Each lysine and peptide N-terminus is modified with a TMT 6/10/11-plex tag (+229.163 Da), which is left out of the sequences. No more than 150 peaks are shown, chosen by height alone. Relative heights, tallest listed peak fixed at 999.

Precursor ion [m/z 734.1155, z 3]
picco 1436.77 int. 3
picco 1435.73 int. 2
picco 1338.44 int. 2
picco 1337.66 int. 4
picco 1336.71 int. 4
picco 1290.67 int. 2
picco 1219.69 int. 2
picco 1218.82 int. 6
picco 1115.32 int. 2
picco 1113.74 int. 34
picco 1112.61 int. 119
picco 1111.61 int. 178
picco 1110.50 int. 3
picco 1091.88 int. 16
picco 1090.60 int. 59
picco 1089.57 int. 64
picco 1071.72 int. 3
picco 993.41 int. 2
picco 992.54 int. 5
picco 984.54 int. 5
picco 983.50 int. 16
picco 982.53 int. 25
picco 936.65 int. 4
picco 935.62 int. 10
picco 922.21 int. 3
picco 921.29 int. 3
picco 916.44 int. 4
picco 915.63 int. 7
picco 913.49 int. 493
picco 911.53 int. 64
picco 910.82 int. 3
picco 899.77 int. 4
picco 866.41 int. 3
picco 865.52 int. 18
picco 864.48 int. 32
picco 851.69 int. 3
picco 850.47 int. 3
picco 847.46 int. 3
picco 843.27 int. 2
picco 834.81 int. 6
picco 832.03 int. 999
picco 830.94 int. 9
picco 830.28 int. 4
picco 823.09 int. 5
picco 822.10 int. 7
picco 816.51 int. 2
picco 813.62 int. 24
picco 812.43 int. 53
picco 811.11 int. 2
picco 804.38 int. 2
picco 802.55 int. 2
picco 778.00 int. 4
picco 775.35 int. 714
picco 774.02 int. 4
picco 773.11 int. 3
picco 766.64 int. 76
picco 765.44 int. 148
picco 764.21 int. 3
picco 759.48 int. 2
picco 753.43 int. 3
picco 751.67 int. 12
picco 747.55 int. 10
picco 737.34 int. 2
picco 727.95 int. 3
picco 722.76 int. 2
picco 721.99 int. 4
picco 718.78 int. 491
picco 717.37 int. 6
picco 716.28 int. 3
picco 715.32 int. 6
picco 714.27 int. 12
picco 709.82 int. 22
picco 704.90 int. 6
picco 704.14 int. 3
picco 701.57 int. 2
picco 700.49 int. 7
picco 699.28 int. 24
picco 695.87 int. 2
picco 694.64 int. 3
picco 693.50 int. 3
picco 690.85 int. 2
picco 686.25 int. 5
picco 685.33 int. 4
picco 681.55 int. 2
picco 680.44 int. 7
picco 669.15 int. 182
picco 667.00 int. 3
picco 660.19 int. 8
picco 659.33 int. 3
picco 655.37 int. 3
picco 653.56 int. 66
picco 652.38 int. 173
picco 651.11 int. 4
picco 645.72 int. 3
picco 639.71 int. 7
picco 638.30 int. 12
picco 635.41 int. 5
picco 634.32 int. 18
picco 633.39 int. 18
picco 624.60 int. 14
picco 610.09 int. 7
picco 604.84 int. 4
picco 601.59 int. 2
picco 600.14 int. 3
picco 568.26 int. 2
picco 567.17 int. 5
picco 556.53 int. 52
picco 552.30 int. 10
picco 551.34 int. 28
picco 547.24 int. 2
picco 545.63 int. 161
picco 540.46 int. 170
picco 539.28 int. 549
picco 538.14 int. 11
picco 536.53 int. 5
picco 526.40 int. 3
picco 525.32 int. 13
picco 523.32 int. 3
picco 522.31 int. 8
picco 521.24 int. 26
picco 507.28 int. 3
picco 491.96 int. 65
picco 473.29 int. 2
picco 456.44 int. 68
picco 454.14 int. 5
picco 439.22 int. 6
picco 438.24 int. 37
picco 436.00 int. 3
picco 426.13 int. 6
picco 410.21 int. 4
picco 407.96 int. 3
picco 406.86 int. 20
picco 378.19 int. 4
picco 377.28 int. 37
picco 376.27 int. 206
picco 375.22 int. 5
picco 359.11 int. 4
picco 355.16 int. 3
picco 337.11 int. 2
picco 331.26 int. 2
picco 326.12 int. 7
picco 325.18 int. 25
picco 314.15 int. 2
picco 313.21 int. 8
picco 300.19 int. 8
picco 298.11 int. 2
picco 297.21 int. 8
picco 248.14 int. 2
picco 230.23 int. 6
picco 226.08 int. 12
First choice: IEQVIVAEPGAVLLYK - 0.99
Modified residues: only the fixed ones | Molecular formula: C98[13C]8H176N20[15N]2O27 | Matched intensity: 71% | Cleavages seen: 10 of 15 | Protein's organism: Homo sapiens | Precursor neutral mass: 2199.325 Da | Order not shown by the fragments: I1-V4, P9-A11
Peaks accounted for:
y1 376.27
y1 isotope 377.28
b5++ 406.86
b6++ 456.44
b7++ 491.96
y2-H2O 521.24
y2-H2O isotope 522.31
y2 539.28
y2 isotope 540.46
y8++ 545.63
b8++ 556.53
y3 652.38
y3 isotope 653.56
b11++ 669.15
b4 699.28
b12++ 718.78
y4 765.44
y4 isotope 766.64
b13++ 775.35
b5 812.43
b5 isotope 813.62
y5 864.48
y5 isotope 865.52
b6 911.53
b15++ 913.49
b7 982.53
b7 isotope 983.50
y8 1089.57
b8 1111.61
b8 isotope 1112.61

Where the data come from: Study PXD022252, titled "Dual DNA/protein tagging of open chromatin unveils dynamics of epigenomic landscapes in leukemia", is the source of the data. Sample organism: Homo sapiens. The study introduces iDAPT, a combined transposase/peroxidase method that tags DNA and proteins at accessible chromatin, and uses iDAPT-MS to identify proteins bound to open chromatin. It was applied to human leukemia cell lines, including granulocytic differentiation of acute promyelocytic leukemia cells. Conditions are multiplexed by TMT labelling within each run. Proteins were subjected to digestion with trypsin. The peptide ions were fragmented by CID; the mass spectrometer was LTQ Orbitrap. The fragment scans are low resolution (about ±0.5 m/z).